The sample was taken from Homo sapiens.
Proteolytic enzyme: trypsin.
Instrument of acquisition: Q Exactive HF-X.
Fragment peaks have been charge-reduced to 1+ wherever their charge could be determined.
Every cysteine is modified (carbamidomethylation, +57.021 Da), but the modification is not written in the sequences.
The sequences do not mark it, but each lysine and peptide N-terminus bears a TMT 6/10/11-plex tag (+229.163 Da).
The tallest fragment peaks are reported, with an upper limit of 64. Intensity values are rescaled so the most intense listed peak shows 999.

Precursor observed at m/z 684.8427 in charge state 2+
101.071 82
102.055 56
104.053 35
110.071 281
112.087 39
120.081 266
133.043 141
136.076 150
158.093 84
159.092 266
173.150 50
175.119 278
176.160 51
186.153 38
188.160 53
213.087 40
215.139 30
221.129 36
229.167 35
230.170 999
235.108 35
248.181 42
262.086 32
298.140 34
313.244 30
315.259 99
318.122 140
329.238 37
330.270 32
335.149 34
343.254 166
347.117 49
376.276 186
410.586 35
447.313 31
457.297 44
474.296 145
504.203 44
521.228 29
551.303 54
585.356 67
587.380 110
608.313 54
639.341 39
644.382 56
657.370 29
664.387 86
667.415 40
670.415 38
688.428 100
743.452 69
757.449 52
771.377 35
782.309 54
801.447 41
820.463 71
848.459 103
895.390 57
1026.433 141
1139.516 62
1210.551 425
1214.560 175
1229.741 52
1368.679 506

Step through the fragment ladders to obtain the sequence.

The precursor ion (m/z 684.8427, charge 2+) has a neutral mass of 1367.671 Da.

In the y series, reading runs from the C-terminus and begins at water plus a proton (19.018):
y1 175.119: +156.101 = R
y2 335.149: +160.030 = C(+57.02)
y3 521.228: +186.079 = W
y5 782.309: +261.081 = a gap (could be C(+57.02) + T, or M(+15.99) + N, in either order)
y6 895.390: +113.081 = L/I
y7 1026.433: +131.043 = M
Delta mass, final y ion to intact peptide (MH+): 342.25 = L/I with the terminal +229.16

b ions: N-terminus first, starting mass one proton (1.007):
b1 343.254: +342.247 = L/I with the terminal +229.16
b2 474.296: +131.042 = M
b3 587.380: +113.084 = L/I
b4 688.428: +101.048 = T
b5 848.459: +160.031 = C(+57.02)
Step from the last b ion to MH+ less water: 502.21 = a stretch that the mass alone does not identify

The peptide assignment is LMLTCWCR, for which the calculated mass is 1367.672 Da. Caveat: nothing in these steps tells L from I.

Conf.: near certain
Matched peaks: immonium M = 104.053; immonium R-17 = 112.087; immonium C(cam) = 133.043; y1-17 = 158.093; immonium W = 159.092; y1 = 175.119; tag ion = 230.170; a1 = 315.259; y2-17 = 318.122; y2 = 335.149; b1 = 343.254; b2 = 474.296; y3-17 = 504.203; y3 = 521.228; b3 = 587.380; b4-18 = 670.415; b4 = 688.428; y5 = 782.309; a5 = 820.463; b5 = 848.459; y6 = 895.390; y7 = 1026.433; precursor = 1368.679